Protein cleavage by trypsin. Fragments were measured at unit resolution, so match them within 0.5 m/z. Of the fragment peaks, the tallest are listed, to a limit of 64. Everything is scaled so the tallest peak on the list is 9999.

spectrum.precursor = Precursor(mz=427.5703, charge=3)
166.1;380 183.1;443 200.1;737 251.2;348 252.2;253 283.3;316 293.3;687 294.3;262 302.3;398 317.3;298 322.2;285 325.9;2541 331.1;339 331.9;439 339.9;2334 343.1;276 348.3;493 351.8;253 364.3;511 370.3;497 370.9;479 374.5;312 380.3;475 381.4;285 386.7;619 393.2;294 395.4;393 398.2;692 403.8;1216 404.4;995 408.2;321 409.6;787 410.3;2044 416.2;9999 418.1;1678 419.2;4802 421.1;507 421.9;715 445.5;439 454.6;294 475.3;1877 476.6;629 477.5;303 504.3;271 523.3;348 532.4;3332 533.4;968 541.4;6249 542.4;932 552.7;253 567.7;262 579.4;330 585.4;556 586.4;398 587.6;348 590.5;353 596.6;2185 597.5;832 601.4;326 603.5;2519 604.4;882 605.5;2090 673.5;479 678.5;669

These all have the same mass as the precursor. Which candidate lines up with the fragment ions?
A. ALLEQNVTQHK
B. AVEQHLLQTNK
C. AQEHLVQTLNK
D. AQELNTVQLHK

Answer: C

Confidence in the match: very strong, 99%
Ion assignments: y4 (475.3), y5 +Q (603.5), y9 2+ (541.4), y10 2+ +Q (605.5), b2 +AQ (200.1), b5 +EHL (579.4), b6 +V (678.5), b6 2+ (339.9), b7 2+ +Q (403.8), y9-H2O 2+ (532.4), y10-H2O 2+ (596.6), y5 isotope (604.4)